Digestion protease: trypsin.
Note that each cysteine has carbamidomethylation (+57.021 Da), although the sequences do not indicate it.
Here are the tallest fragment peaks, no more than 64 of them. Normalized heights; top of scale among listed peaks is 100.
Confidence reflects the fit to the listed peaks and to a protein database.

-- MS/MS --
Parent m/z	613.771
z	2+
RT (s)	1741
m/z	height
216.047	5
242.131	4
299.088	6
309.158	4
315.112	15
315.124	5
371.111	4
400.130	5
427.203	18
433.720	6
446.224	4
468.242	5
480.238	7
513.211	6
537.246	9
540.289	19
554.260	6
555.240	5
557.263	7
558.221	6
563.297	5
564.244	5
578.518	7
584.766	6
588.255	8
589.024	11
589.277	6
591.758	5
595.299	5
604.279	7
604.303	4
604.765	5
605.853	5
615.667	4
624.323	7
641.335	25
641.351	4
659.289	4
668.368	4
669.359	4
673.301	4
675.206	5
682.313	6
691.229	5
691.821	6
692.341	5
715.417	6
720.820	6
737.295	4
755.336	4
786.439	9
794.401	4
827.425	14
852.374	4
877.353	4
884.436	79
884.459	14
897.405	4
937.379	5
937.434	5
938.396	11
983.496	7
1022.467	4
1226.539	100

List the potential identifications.
Y[Phospho]VGWTLHDR (99%)

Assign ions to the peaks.
a2 (315.112), b3 (400.130), y3 (427.203), y7-H2O++ (433.720), y4 (540.289), prec-H2O++ (604.765), y5 (641.335), y6 (827.425), y7 (884.436), b7 (937.379), y8 (983.496), prec (1226.539)